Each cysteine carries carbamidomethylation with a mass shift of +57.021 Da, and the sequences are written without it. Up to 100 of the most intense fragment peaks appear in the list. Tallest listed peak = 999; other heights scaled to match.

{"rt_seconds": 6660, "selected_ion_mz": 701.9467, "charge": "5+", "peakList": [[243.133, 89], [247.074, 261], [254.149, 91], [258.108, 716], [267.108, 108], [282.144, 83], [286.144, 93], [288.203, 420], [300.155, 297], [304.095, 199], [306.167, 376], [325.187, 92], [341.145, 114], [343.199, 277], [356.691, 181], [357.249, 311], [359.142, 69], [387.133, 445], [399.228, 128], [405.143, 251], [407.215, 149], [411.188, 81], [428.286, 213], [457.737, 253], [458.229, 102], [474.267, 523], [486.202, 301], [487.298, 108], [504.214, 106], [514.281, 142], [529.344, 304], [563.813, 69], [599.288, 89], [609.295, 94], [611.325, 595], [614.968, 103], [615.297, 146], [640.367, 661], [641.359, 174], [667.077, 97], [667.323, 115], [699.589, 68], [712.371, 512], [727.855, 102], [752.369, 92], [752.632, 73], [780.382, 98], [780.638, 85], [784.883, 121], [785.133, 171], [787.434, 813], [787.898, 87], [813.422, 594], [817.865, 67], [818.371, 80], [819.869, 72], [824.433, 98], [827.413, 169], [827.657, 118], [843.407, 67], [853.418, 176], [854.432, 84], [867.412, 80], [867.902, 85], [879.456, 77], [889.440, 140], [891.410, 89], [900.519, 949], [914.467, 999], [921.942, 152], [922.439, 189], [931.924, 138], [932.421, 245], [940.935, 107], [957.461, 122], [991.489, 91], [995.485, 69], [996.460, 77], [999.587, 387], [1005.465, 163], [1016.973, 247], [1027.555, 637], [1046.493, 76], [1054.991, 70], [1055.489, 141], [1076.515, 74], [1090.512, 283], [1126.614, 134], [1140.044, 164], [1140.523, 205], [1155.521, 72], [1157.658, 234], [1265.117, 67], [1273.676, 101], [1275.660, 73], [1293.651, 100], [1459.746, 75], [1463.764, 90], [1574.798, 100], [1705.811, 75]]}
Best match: AEGIEVLEHTQASQVAHMDGEFVLTTTHGELR, probability 99%
PTMs: none; Monoisotopic mass: 3504.6943 Da; Precursor error: +0.8 ppm; Share of listed intensity explained: 41%; Bond coverage: 16 of 31; Neutral mass: 3504.697 Da
Peak labels:
mz,ion
258.11,b3
282.14,int(EGI-H2O)
288.20,y2
300.16,int(EGI)
306.17,y5++
356.69,y6++
399.23,y3-H2O
407.22,y7++
457.74,y8++
474.27,y4
514.28,y9++
563.81,y10++
611.33,y5
614.97,y16+++
615.30,y16+++ isotope
712.37,y6
787.90,y14++
813.42,y7
843.41,y23+++
853.42,y15++
914.47,y8
921.94,y16++
922.44,y16++ isotope
957.46,y17++
1027.56,y9
1126.61,y10
1273.68,y11
1459.75,y13
1574.80,y14
1705.81,y15
Probable second peptide in the scan: DMGTVIFPDAPLK (2+), giving b2 247.07, b3 304.10, y3 357.25, b4 405.14, y4 428.29, b5 504.21, y6 640.37, y7 787.43, y8 900.52, y9 999.59, y11 1157.66

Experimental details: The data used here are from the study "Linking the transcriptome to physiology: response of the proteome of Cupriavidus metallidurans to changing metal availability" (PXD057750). Sampled organism(s): Cupriavidus metallidurans CH34. Sample conditions: medium: Tris-buffered mineral salt medium with sodium gluconate. The peptides result from digestion with trypsin. Instrument used: Orbitrap Exploris 480. Fragmentation used: HCD.